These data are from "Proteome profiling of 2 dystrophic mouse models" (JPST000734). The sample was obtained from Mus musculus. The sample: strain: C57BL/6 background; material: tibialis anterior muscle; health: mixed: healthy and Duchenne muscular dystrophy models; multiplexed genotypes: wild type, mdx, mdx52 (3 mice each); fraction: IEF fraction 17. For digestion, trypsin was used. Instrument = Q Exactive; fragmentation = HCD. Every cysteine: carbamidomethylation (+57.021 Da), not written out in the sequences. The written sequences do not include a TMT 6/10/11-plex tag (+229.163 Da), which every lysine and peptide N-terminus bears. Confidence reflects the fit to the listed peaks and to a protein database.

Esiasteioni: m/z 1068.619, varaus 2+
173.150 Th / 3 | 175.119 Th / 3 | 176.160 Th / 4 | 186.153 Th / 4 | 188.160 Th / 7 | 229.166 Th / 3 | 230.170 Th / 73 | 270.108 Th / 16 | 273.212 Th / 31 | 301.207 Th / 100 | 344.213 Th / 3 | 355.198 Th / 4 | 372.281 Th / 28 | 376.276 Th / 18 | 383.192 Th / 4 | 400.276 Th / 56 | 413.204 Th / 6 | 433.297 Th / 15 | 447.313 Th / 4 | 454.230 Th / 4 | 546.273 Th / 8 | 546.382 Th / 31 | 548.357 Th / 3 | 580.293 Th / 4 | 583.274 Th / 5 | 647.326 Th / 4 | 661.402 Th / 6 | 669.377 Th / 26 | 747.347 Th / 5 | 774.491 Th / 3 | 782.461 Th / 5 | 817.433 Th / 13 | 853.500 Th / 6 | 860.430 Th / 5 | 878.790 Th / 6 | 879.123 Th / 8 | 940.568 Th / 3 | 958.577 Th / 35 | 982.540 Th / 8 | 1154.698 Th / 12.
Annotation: y1 +K at 376.276 | y2 +G at 433.297 | y3 +L at 546.382 | y4 +D at 661.402 | y5 +L at 774.491 | y7 +PS at 958.577 | y9 +PV at 1154.698 | b1 +A at 301.207 | b2 +V at 400.276 | b5 +PGD at 669.377 | b6 +L at 782.461 | b7 +A at 853.500 | b8 +E at 982.540 | y7-H2O at 940.568 | a1 at 273.212 | a2 at 372.281 | internal-PGD at 270.108 | internal-PGDL at 383.192 | internal-PSLD at 413.204 | internal-PGDLA at 454.230 | internal-PGDLAE at 583.274 | intact tag at 230.170
Leading candidate: AVPGDLAEPVPSLDLGK
Certainty: high, 99%
Mods: only the fixed ones; Formula: C91[13C]8H164N20[15N]2O29; Calculated monoisotopic mass: 2135.2244 Da; Explained intensity: 84%; Cleavages seen: 12 of 16; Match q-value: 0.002; Source protein: Myozenin-3 (Myoz3, Q8R4E4); Location: 12-28; Protein's organism: Mus musculus; Order not fixed by the main ion series: P3-D5, P9-V10, P11-S12